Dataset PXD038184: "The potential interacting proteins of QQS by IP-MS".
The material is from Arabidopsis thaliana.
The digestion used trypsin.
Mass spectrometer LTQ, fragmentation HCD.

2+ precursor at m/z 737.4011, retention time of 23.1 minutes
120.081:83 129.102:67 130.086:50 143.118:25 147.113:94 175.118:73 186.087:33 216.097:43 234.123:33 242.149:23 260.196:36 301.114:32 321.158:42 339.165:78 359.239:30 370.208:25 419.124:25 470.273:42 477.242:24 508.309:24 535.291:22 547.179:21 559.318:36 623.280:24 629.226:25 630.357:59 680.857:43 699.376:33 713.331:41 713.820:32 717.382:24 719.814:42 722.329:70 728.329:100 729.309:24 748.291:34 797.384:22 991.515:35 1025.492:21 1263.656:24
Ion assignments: y1 +K 147.113, y2 +C[Propionamide] 321.158, y4 +TL 535.291, y11 1263.656, y12(2+) +P 680.857, y1-H2O 129.102, y1-NH3 130.086, y5-H2O 630.357
Suggested sequence: IPGTTDLQITLC[Propionamide]K
How sure: 40%
Lower-ranked matches: none close
Measured neutral mass: 1472.788 Da